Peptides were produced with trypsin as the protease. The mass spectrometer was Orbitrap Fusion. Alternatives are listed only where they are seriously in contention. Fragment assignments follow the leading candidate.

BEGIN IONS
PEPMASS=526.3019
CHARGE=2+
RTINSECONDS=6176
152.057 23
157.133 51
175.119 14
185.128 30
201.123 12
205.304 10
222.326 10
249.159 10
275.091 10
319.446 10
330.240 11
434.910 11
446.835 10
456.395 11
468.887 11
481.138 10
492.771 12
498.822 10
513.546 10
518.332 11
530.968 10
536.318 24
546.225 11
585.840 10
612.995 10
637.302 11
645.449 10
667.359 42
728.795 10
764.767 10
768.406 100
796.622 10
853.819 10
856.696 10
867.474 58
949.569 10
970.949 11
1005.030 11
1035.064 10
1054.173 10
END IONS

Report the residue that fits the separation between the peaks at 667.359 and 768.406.
With a residue mass of 101.048, threonine (T) matches the gap of 101.047.

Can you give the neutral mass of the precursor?
Subtract 1.00728 from the m/z and multiply the result by 2: 1050.589 Da.

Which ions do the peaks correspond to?
157.133 → a2
175.119 → y1
185.128 → b2
201.123 → int(VT)
536.318 → y4
667.359 → y5
768.406 → y6
867.474 → y7

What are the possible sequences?
ALVTMFLTR - 99%

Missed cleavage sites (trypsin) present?
Count: 0.

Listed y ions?
y1, y4, y5, y6 and y7.

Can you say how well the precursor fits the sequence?
Calc. m/z 526.3021, error -0.3 ppm.

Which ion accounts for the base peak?
m/z 768.406 is assigned as y6, that is, the last 6 residues (TMFLTR), charge 1+.